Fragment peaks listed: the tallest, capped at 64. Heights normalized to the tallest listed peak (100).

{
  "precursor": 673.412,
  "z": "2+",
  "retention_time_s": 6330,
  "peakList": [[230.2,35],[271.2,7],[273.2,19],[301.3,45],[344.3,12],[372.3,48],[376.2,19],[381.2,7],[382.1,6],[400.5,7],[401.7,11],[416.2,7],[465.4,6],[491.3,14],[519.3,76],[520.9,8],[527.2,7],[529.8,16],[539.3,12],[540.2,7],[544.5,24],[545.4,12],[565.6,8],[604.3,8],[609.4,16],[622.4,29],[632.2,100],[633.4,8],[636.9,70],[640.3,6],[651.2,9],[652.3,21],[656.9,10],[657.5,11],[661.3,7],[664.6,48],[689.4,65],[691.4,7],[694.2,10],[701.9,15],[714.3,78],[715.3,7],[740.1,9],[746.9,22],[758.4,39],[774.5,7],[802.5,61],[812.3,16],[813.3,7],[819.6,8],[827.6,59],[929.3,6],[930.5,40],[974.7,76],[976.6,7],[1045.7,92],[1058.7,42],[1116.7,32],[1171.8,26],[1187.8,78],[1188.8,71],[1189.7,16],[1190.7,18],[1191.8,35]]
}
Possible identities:
#1 (tmt)-AAFIGLQQLR - 99%
Modified residues: a TMT 6/10/11-plex tag on the N-terminus
Formula: C59[13C]4H105N16[15N]O15
Share of listed intensity explained: 58%
Backbone bonds with an ion: 9 of 9
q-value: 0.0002
Neutral mass: 1344.809 Da
Residues whose order the peaks leave open: none
Assigned peaks:
ion	m/z
y2-NH3	271.2
a1	273.2
b1	301.3
a2	344.3
b2	372.3
y3	416.2
a3	491.3
b3	519.3
y4-NH3	527.2
y4	544.5
a4	604.3
b4	632.2
b4 M+1	633.4
y5-NH3	640.3
y5	657.5
prec-H2O(2+)	664.6
b5	689.4
y6	714.3
y6 M+1	715.3
a6	774.5
b6	802.5
y7	827.6
b7	930.5
y8	974.7
y9	1045.7
b8	1058.7
b9	1171.8

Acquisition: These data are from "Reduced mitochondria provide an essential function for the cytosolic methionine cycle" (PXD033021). The analysed material came from Paratrimastix pyriformis. Recorded for this sample: material: cells; tmt channels: differential centrifugation subcellular fractions (LOPIT). Protease: trypsin. Mass spectrometer: Orbitrap Fusion. Fragmentation method: CID. MS2 resolution: low (0.5 m/z tolerance).